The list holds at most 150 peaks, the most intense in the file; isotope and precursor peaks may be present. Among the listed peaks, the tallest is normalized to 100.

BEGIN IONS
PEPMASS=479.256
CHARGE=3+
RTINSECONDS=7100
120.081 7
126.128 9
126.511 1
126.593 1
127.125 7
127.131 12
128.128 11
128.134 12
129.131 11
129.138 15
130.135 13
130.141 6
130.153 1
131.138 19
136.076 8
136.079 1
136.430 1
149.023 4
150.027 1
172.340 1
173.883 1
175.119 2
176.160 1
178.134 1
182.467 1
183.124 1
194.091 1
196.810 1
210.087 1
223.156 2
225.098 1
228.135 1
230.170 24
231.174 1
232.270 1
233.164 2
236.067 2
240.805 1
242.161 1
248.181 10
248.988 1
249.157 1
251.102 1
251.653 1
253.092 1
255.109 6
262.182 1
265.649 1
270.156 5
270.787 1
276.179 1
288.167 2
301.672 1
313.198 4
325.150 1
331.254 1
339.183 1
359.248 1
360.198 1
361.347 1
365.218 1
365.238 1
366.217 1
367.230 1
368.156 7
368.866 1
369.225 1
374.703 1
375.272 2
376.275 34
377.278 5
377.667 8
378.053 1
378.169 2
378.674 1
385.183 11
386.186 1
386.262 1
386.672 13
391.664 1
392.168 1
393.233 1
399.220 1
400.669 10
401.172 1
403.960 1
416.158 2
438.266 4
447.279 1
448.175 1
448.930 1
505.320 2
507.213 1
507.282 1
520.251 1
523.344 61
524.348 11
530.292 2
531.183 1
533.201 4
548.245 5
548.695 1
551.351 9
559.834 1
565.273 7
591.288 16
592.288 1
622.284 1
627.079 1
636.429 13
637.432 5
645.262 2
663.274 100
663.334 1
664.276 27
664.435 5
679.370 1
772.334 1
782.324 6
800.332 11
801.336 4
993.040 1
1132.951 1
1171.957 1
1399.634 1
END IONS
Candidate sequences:
* (ac)-ARDYDHLFK(tmt) (near certain, 99%)
PTMs: acetylation on the N-terminus and a TMT 6/10/11-plex tag on K9 | Theoretical neutral mass: 1434.7459 Da | Matched intensity: 75% | Bonds covered: 7 of 8 | Organism: Homo sapiens | Neutral mass: 1434.746 Da | Residues the ladder does not order: A1-R2
Peak annotations: 376.275 y1, 523.344 y2, 636.429 y3, 270.156 b2, 385.183 b3, 548.245 b4, 663.274 b5, 800.332 b6, 400.669 b6++, 359.248 y1-NH3, 368.156 b3-NH3, 645.262 b5-H2O, 782.324 b6-H2O, 391.664 b6-H2O++, 242.161 a2, 520.251 a4, 772.334 a6, 225.098 int(DH-CO), 253.092 int(DH), 416.158 int(YDH), 531.183 int(DYDH), 120.081 imm(F), 136.076 imm(Y), 230.170 cleaved tag, 126.128 reporter ion, 127.125 reporter ion, 127.131 reporter ion, 128.128 reporter ion, 128.134 reporter ion, 129.131 reporter ion, 129.138 reporter ion, 130.135 reporter ion, 130.141 reporter ion, 131.138 reporter ion, 231.174 cleaved tag 13C, 377.278 y1 13C, 386.186 b3 13C, 392.168 b6-H2O++ 13C, 401.172 b6++ 13C, 524.348 y2 13C, 637.432 y3 13C, 664.276 b5 13C, 801.336 b6 13C

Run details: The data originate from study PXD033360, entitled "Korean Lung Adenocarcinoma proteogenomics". Taxonomy: Homo sapiens. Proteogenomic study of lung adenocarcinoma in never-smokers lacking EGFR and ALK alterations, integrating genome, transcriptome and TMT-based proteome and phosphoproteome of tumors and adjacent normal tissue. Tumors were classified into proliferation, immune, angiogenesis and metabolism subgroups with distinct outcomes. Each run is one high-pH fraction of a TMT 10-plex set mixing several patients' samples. Sample details: material: lung tissue; clinical group: never-smoker lung adenocarcinoma without EGFR or ALK alteration; extract: tryptic peptides, high-pH reversed-phase fraction, global proteome; fraction: 5. Digestion protease: trypsin. Mass spectrometer: Q Exactive. Fragmentation method: HCD.